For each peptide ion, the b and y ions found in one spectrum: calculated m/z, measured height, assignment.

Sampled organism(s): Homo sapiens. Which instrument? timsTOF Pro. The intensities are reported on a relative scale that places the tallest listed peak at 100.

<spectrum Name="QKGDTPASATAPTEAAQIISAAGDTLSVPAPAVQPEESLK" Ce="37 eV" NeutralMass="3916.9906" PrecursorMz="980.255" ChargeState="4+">
<moz>549.295 633.340 702.367 785.379 813.392 830.425 1028.501 1041.029 1097.584 1127.053 1177.577 1226.601 1265.674 1277.635 1327.169 1411.214</moz>
<int>45 100 38 23 52 39 38 53 35 38 23 23 23 32 15 33</int>
<assignment>"y_10++" "y_12++" "y_6" "b_8" "b_17++" "y_7" "b_11" "b_22++" "y_10" "b_24++" "b_25++" "b_13" "y_12" "b_27++" "b_28++" "b_30++"</assignment>
</spectrum>

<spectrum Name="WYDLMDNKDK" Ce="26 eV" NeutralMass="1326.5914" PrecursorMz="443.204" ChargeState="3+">
<moz>390.235 432.218 465.177 504.278 619.305 750.345 863.429 978.456</moz>
<int>40 58 43 48 83 100 59 76</int>
<assignment>"y_3" "y_7++" "b_3" "y_4" "y_5" "y_6" "y_7" "y_8"</assignment>
</spectrum>

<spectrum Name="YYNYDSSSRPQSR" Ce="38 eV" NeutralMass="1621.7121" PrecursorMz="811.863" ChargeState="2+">
<moz>487.262 719.267 904.460 1019.486 1136.464</moz>
<int>87 100 45 88 52</int>
<assignment>"y_4" "b_5" "y_8" "y_9" "b_9"</assignment>
</spectrum>

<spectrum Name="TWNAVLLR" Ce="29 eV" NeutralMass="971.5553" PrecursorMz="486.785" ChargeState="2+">
<moz>288.134 401.287 402.177 473.214 500.355 571.393 685.436 871.515</moz>
<int>28 52 35 17 34 55 100 29</int>
<assignment>"b_2" "y_3" "b_3" "b_4" "y_4" "y_5" "y_6" "y_7"</assignment>
</spectrum>